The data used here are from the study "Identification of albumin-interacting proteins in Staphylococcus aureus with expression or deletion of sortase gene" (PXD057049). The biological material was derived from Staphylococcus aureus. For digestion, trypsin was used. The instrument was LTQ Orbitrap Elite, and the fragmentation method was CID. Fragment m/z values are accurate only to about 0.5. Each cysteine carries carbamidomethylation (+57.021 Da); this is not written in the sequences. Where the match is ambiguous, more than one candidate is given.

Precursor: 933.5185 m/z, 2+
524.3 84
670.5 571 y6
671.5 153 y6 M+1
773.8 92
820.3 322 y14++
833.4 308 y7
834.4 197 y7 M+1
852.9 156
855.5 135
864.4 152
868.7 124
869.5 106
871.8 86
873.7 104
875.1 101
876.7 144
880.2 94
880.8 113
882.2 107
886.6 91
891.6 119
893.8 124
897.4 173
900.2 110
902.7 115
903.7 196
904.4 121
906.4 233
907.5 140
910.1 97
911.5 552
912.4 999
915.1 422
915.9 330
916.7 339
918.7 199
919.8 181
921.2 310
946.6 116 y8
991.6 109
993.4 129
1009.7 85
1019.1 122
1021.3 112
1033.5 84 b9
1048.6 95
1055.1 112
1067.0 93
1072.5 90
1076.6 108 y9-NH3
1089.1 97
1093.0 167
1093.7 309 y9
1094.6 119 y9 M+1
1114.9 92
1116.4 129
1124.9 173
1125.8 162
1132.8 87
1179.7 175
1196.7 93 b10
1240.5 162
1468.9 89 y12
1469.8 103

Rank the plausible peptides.
LNGLNNFFIYPGQKLK, very high, 99%

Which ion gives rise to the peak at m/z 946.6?
For m/z 946.6, the assignment is y8: the last 8 residues (IYPGQKLK), charge 1+.

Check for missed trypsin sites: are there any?
Missed sites: 1, after K14.

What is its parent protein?
N-acetylmuramoyl-L-alanine amidase sle1 (sle1, P0C1U7), residues 118 to 133; the same sequence is also encoded elsewhere (other genes: 6).